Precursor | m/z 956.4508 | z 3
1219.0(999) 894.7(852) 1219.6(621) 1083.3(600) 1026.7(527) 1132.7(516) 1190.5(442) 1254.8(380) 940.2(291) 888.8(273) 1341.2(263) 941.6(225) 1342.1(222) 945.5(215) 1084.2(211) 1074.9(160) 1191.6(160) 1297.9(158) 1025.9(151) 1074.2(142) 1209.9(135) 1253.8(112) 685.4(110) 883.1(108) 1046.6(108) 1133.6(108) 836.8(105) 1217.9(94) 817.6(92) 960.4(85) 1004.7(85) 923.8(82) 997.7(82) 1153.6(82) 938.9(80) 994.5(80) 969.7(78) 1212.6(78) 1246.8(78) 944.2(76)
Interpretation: SVSSAGDVNGDGLDDLIVGAYHAESYAGK 90%
Mods: none
Theoretical neutral mass: 2866.3257 Da
Share of listed intensity explained: 53%
Cleavages seen: 11 of 28
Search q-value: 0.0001
Precursor neutral mass: 2866.331 Da
Peak assignments:
  685.4 b8-H2O
  894.7 y27^3
  940.2 y18^2
  994.5 b21-H2O^2
  997.7 y19^2
  1025.9 y20^2
  1046.6 b12
  1074.2 y21-H2O^2
  1083.3 y21^2
  1132.7 y22^2
  1153.6 y11
  1190.5 y23^2
  1219.0 y24^2
  1297.9 y26^2
  1341.2 y27^2

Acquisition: Species in the dataset: Bathymodiolus thermophilus and Bathymodiolus azoricus. The sample: material: gill tissue. Cleaved with trypsin. MS2 resolution: low (0.5 m/z tolerance).